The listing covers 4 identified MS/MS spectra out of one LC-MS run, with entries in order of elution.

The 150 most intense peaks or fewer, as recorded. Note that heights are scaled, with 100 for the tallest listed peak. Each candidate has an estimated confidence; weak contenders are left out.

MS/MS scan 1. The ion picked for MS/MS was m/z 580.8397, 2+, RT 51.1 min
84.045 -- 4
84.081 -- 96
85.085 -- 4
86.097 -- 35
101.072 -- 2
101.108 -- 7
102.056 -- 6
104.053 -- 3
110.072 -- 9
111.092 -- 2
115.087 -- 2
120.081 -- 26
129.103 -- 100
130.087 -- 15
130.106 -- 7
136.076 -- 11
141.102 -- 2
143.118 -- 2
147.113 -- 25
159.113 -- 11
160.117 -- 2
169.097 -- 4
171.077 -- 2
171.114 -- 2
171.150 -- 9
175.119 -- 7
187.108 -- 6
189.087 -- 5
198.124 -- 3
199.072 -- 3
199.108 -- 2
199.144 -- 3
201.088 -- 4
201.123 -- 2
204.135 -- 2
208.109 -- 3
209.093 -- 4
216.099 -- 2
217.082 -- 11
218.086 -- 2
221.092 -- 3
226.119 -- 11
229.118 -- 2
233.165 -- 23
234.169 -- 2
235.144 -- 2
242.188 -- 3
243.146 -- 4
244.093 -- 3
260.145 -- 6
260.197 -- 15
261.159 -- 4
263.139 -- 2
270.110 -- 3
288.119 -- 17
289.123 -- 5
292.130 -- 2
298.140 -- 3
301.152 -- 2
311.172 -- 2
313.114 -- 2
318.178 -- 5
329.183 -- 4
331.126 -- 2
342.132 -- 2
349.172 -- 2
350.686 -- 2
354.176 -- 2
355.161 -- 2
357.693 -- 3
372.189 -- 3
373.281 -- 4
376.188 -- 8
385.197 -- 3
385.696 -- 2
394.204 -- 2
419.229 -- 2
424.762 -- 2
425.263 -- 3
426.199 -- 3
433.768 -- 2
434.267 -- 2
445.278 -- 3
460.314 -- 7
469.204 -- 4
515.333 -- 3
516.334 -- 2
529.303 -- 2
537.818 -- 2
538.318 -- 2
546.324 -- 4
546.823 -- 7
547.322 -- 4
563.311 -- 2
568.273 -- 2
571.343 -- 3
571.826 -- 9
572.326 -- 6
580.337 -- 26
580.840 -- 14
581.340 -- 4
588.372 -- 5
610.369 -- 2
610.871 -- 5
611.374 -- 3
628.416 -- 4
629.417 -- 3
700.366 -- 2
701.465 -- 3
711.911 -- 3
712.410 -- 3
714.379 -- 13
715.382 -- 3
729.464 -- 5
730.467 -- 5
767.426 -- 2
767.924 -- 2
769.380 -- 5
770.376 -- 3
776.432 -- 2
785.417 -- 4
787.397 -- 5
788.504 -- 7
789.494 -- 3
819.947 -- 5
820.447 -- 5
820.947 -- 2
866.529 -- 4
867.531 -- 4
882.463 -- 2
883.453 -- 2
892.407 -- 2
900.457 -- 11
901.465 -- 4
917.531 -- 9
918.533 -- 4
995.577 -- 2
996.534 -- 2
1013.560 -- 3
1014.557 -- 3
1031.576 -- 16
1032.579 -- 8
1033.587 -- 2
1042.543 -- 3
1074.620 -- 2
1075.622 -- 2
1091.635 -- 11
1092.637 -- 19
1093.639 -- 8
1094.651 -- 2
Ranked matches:
1. KNESIQSLLK at M+1 | 99%
Peaks accounted for: 129.103 -> y1-H2O+ | 84.081 -> K-NH3 immonium | 86.097 -> L/I immonium | 580.337 -> precursor++ | 147.113 -> y1+ | 1031.576 -> y9+ | 130.087 -> y1-NH3+ | 260.197 -> y2+ | 580.840 -> precursor++ 13C | 226.119 -> b2-NH3+ | 571.826 -> precursor-NH3++ | 917.531 -> y8+ | 1032.579 -> y9+ 13C | 130.106 -> y1-H2O+ 13C | 460.314 -> y4+ | 101.108 -> a1+ | 102.056 -> E immonium | 572.326 -> precursor-NH3++ 13C | 787.397 -> b7+ | 769.380 -> b7-H2O+ | 588.372 -> y5+ | 581.340 -> precursor++ 13C2 | 918.533 -> y8+ 13C | 243.146 -> b2+ | 85.085 -> K-NH3 immonium 13C | 84.045 -> E-H2O immonium | 329.183 -> int. SIQ | 373.281 -> y3+ | 385.197 -> b7-H2O++ | 1014.557 -> y9-NH3+ | 242.188 -> y2-H2O+ | 372.189 -> b3+ | 1013.560 -> b9+ | 101.072 -> Q immonium | 882.463 -> b8-H2O+ | 354.176 -> b3-H2O+ | 883.453 -> b8-NH3+ | 313.114 -> int. NES-H2O | 394.204 -> b7++ | 311.172 -> int. SIQ-H2O | 700.366 -> b6+ | 385.696 -> b7-H2O++ 13C | 996.534 -> b9-NH3+ | 355.161 -> b3-NH3+ | 350.686 -> b6++ | 331.126 -> int. NES | 1033.587 -> y9+ 13C2

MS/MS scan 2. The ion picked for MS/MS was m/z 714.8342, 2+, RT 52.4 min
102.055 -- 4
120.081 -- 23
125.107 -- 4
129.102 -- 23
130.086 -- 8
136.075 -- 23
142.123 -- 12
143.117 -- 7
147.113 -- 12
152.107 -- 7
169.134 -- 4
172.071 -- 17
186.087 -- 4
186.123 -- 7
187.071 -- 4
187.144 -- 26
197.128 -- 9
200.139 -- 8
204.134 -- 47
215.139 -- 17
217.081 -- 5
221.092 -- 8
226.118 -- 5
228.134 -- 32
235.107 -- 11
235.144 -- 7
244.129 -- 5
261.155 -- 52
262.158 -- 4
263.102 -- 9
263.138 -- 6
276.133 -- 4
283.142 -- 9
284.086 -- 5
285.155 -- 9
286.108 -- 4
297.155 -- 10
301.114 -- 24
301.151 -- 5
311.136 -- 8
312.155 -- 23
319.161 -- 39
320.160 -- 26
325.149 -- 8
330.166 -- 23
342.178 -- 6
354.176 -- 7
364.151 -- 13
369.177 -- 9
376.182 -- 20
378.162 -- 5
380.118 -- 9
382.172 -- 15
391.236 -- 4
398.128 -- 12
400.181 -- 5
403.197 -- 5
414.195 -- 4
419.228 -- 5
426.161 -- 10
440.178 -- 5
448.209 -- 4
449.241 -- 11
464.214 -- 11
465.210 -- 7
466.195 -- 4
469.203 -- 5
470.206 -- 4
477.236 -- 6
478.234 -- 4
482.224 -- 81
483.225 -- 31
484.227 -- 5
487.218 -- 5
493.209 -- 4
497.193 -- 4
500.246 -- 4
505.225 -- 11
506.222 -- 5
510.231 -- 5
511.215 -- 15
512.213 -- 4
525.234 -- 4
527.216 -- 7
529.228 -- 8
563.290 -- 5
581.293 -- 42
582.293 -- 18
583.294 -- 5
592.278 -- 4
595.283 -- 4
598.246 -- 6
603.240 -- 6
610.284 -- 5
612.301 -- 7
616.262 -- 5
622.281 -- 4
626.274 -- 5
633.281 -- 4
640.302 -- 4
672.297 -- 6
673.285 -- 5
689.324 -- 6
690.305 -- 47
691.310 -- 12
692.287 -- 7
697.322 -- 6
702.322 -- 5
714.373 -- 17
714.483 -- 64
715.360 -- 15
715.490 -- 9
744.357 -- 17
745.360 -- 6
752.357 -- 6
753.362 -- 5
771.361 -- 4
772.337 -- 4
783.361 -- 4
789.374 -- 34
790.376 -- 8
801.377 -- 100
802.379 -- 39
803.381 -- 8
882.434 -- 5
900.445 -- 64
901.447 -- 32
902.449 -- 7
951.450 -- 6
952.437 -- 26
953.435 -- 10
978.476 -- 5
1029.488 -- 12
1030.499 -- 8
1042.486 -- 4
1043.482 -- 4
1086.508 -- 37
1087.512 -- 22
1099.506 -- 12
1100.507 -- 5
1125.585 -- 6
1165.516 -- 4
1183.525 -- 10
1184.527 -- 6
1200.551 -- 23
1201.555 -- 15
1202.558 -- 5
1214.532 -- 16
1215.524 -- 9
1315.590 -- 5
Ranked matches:
1. LTDFYVGQEN[+0.9840]NK | 95%
Peaks accounted for: 261.155 -> y2+ | 690.305 -> y6+ | 789.374 -> y7+ | 320.160 -> int. YVG | 952.437 -> y8+ | 187.144 -> a2+ | 312.155 -> b3-H2O+ | 136.075 -> Y immonium | 330.166 -> b3+ | 120.081 -> F immonium | 129.102 -> y1-H2O+ | 376.182 -> y3+ | 215.139 -> b2+ | 1214.532 -> y10+ | 364.151 -> int. TDF | 147.113 -> y1+ | 1099.506 -> y9+ | 691.310 -> y6+ 13C | 449.241 -> a4+ | 505.225 -> y4+ | 953.435 -> y8+ 13C | 197.128 -> b2-H2O+ | 285.155 -> int. VGQ | 790.376 -> y7+ 13C | 130.086 -> y1-NH3+ | 527.216 -> int. TDFY | 612.301 -> a5+ | 477.236 -> b4+ | 672.297 -> y6-H2O+ | 1100.507 -> y9+ 13C | 487.218 -> y4-H2O+ | 673.285 -> y6-NH3+ | 244.129 -> y2-NH3+ | 1315.590 -> y11+ | 616.262 -> y5-NH3+ | 525.234 -> int. DFYV | 102.055 -> E immonium | 414.195 -> int. VGQE | 622.281 -> b5-H2O+ | 640.302 -> b5+ | 633.281 -> y5+ | 262.158 -> y2+ 13C | 771.361 -> y7-H2O+

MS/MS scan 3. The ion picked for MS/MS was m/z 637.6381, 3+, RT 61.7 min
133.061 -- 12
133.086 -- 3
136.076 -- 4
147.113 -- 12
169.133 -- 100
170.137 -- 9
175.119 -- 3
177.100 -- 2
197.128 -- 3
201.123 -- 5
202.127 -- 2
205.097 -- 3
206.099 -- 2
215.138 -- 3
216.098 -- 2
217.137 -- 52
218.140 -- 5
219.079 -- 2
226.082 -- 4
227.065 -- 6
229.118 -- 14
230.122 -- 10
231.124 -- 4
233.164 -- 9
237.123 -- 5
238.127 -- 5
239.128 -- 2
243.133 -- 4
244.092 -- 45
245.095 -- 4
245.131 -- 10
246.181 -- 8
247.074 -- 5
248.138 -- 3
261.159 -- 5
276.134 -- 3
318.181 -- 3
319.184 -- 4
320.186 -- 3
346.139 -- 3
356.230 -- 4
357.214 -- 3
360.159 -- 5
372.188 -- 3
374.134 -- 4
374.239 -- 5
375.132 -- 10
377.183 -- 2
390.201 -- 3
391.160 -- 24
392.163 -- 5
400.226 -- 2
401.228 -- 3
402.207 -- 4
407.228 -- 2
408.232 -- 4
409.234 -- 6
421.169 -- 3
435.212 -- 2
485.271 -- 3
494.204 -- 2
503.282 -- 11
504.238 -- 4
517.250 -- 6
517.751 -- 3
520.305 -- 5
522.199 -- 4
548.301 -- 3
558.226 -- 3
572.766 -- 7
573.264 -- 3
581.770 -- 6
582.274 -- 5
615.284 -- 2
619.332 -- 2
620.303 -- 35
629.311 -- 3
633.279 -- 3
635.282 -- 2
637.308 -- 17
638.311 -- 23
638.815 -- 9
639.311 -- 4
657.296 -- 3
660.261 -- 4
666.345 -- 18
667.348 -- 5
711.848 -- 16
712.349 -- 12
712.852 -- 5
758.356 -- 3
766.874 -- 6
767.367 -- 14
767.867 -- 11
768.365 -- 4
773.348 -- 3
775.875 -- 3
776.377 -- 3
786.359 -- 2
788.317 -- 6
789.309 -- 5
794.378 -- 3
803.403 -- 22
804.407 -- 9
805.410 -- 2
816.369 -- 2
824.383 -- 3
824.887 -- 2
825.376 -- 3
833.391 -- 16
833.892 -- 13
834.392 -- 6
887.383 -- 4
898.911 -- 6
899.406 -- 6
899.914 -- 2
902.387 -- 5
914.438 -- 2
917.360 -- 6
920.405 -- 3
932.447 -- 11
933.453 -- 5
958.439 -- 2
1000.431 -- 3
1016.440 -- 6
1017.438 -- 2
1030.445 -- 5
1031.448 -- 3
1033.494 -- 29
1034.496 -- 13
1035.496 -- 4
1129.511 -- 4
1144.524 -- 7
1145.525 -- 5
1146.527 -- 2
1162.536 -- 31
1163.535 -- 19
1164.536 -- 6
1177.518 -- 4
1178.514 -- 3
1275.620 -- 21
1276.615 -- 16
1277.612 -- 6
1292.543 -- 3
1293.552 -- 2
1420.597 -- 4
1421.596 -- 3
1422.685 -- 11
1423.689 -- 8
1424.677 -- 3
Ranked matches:
1. LMDQFLETEHYEQVK at M+1 | 99%
Peaks accounted for: 217.137 -> a2+ | 244.092 -> int. DQ | 1162.536 -> y9+ | 1033.494 -> y8+ | 391.160 -> int. DQF | 803.403 -> y6+ | 1275.620 -> y10+ | 1163.535 -> y9+ 13C | 666.345 -> y5+ | 637.308 -> precursor+++ | 833.391 -> y13++ | 711.848 -> y11++ | 1276.615 -> y10+ 13C | 767.367 -> y12-NH3++ | 833.892 -> y13++ 13C | 1034.496 -> y8+ 13C | 712.349 -> y11++ 13C | 147.113 -> y1+ | 503.282 -> y4+ | 1422.685 -> y11+ | 932.447 -> y7+ | 767.867 -> y12-NH3++ 13C | 375.132 -> int. MDQ | 245.131 -> b2+ | 804.407 -> y6+ 13C | 233.164 -> int. FL-CO | 246.181 -> y2+ | 1423.689 -> y11+ 13C | 1144.524 -> y9-H2O+ | 572.766 -> y9-H2O++ | 899.406 -> y14++ 13C | 1277.612 -> y10+ 13C2 | 581.770 -> y9++ | 834.392 -> y13++ 13C2 | 1164.536 -> y9+ 13C2 | 898.911 -> y14++ | 517.250 -> y8++ | 766.874 -> y12-H2O++ | 218.140 -> a2+ 13C | 667.348 -> y5+ 13C | 374.239 -> y3+ | 360.159 -> b3+ | 1145.525 -> y9-H2O+ 13C | 392.163 -> int. DQF 13C | 933.453 -> y7+ 13C | 712.852 -> y11++ 13C2 | 261.159 -> int. FL | 247.074 -> int. MD | 582.274 -> y9++ 13C | 245.095 -> int. DQ 13C | 402.207 -> y6++ | 768.365 -> y12-NH3++ 13C2 | 243.133 -> int. LE | 136.076 -> Y immonium | 356.230 -> y3-H2O+ | 522.199 -> int. MDQF | 1035.496 -> y8+ 13C2 | 215.138 -> int. LE-CO | 357.214 -> y3-NH3+ | 775.875 -> y12++ | 248.138 -> int. QF-CO | 629.311 -> y10-H2O++ | 573.264 -> y9-H2O++ 13C | 558.226 -> int. HYEQ | 421.169 -> int. YEQ | 372.188 -> int. FLE-H2O | 485.271 -> y4-H2O+ | 390.201 -> int. FLE | 517.751 -> y8++ 13C | 824.383 -> y13-H2O++ | 276.134 -> int. QF | 776.377 -> y12++ 13C | 914.438 -> y7-H2O+ | 824.887 -> y13-H2O++ 13C | 899.914 -> y14++ 13C2 | 219.079 -> int. MD-CO | 216.098 -> int. DQ-CO | 635.282 -> b5+ | 805.410 -> y6+ 13C2 | 1146.527 -> y9-H2O+ 13C2

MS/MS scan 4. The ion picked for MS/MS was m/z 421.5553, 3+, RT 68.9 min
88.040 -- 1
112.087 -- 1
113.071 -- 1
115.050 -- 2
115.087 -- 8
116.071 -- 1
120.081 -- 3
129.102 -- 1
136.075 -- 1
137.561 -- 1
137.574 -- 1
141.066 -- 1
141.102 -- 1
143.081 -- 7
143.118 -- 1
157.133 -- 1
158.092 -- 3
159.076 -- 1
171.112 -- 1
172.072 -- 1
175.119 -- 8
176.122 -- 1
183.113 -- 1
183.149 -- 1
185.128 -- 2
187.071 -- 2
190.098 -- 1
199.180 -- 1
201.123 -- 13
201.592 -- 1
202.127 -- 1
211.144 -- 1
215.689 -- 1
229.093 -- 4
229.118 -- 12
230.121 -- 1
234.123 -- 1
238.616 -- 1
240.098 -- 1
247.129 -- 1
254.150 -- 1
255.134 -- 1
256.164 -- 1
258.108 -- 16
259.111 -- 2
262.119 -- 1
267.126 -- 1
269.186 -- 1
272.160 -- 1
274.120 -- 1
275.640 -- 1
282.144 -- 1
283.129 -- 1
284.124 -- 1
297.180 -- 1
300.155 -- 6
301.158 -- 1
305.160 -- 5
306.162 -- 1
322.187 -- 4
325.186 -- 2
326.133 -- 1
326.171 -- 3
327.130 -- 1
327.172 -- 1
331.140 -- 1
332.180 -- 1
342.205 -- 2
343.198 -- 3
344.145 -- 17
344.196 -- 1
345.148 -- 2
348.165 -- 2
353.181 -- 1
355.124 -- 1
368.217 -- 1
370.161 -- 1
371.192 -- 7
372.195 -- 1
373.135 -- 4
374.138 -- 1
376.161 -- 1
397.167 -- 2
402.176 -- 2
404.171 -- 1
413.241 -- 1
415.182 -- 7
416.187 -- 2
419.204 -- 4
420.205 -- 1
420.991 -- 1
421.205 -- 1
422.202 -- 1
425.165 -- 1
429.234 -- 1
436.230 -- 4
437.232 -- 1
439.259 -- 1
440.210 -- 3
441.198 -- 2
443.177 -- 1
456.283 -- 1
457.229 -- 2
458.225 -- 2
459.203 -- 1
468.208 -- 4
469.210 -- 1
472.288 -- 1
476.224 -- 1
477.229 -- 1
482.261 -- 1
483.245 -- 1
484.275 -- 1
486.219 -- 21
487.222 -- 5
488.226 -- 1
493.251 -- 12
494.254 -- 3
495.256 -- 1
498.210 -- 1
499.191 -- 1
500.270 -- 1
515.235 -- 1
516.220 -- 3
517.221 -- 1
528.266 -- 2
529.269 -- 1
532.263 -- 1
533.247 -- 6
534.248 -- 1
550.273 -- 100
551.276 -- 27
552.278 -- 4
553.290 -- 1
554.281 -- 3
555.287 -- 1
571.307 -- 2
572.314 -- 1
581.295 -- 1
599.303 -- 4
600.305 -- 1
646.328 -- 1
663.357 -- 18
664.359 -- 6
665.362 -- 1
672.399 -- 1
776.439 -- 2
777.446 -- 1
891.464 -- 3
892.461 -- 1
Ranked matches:
1. AADLDILGGNFR at M+1 | 99%
Peaks accounted for: 550.273 -> y5+ | 551.276 -> y5+ 13C | 486.219 -> b5+ | 663.357 -> y6+ | 344.145 -> int. DLD | 258.108 -> b3+ | 201.123 -> int. DL-CO | 229.118 -> int. DL | 493.251 -> y4+ | 175.119 -> y1+ | 115.087 -> a2+ | 415.182 -> int. ADLD | 143.081 -> b2+ | 371.192 -> b4+ | 664.359 -> y6+ 13C | 300.155 -> int. ADL | 533.247 -> y5-NH3+ | 487.222 -> b5+ 13C | 305.160 -> y2-NH3+ | 419.204 -> y3-NH3+ | 599.303 -> b6+ | 436.230 -> y3+ | 468.208 -> b5-H2O+ | 552.278 -> y5+ 13C2 | 229.093 -> int. GGN | 322.187 -> y2+ | 343.198 -> a4+ | 120.081 -> F immonium | 494.254 -> y4+ 13C | 158.092 -> y1-NH3+ | 891.464 -> y8+ | 345.148 -> int. DLD 13C | 187.071 -> int. AD | 776.439 -> y7+ | 571.307 -> a6+ | 342.205 -> int. LDI | 115.050 -> int. GG | 458.225 -> a5+ | 259.111 -> b3+ 13C | 457.229 -> int. DLDI | 416.187 -> int. ADLD 13C | 600.305 -> b6+ 13C | 476.224 -> y4-NH3+ | 534.248 -> y5-NH3+ 13C | 376.161 -> int. GGNF | 372.195 -> b4+ 13C | 238.616 -> y4-NH3++ | 234.123 -> int. NF-CO | 892.461 -> y8+ 13C | 171.112 -> int. LG | 202.127 -> int. DL-CO 13C | 230.121 -> int. DL 13C | 469.210 -> b5-H2O+ 13C | 488.226 -> b5+ 13C2 | 112.087 -> R-NH3 immonium | 777.446 -> y7+ 13C | 665.362 -> y6+ 13C2 | 159.076 -> int. AD-CO | 420.205 -> y3-NH3+ 13C | 581.295 -> b6-H2O+ | 437.232 -> y3+ 13C | 88.040 -> D immonium | 172.072 -> int. GN | 646.328 -> y6-NH3+ | 143.118 -> int. LG-CO | 301.158 -> int. ADL 13C | 306.162 -> y2-NH3+ 13C | 353.181 -> b4-H2O+ | 332.180 -> y6++ | 275.640 -> y5++ | 247.129 -> y4++ | 572.314 -> a6+ 13C | 176.122 -> y1+ 13C | 240.098 -> b3-H2O+ | 477.229 -> y4-NH3+ 13C | 262.119 -> int. NF | 495.256 -> y4+ 13C2 | 267.126 -> y5-NH3++

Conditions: Taxonomy: Segatella baroniae B14. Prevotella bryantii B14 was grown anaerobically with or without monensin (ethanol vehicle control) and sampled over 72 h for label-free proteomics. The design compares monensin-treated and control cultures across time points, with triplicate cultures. Experimental condition: strain: B14; material: cells; medium: M2-B. Proteins were proteolysed with trypsin. Instrument: Q Exactive HF, HCD.